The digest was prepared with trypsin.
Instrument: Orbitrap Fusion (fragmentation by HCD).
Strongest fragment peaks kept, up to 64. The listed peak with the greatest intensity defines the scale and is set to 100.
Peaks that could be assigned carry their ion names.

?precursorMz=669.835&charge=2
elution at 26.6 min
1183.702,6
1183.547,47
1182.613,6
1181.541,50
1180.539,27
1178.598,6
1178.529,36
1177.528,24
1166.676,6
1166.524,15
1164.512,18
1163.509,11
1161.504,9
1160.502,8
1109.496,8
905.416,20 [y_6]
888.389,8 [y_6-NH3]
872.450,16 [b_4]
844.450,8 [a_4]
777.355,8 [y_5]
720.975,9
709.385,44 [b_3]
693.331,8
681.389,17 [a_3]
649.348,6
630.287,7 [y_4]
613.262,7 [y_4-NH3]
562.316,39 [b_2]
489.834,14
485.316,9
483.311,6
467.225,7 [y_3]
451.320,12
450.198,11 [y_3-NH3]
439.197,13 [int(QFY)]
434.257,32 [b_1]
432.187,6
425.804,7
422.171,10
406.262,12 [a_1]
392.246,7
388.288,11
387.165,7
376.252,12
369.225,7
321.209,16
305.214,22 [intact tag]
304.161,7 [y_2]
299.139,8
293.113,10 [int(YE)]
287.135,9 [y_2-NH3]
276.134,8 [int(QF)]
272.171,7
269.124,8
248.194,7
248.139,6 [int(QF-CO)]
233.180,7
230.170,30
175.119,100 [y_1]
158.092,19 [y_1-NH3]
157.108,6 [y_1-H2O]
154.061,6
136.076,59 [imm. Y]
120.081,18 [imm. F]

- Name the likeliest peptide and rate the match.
  1. [+304.2071]-EQFYYER, probability 0.99

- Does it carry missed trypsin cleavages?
  Missed cleavages: none.

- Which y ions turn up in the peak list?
  y1, y2, y3, y4, y5 and y6.

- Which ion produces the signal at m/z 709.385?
  For m/z 709.385, the assignment is b_3: the first 3 residues (EQF), charge 1+.